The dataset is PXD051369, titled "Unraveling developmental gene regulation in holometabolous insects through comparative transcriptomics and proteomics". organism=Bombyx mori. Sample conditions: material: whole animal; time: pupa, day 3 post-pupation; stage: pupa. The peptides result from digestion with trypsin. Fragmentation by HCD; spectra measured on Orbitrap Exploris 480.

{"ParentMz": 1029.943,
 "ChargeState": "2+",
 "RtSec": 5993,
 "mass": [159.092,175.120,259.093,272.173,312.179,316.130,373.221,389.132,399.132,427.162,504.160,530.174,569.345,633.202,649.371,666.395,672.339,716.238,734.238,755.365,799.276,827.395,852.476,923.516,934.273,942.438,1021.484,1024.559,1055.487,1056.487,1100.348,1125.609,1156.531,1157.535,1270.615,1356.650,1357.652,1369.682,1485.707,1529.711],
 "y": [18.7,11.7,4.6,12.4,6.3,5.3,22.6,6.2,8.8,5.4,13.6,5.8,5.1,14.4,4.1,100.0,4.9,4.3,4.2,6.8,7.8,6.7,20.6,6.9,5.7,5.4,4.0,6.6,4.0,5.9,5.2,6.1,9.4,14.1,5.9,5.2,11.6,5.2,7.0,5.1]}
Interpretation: C[Pyro-carbamidomethyl]SAPMC[Carbamidomethyl]DETTAWPPVTPR (confidence 0.70); else other (confidence 0.30)
Observed mass: 2057.871 Da
What each peak is:
mz,ion
159.092,Imm-W
175.120,y1
272.173,y2
373.221,y3
389.132,internal PMC[Carbamidomethyl]
399.132,b4
504.160,internal PMC[Carbamidomethyl]D
530.174,b5
569.345,y5
633.202,internal PMC[Carbamidomethyl]DE
649.371,y6-NH3
666.395,y6
852.476,y7
923.516,y8
934.273,b8
1024.559,y9
1125.609,y10
1369.682,y12
1529.711,y13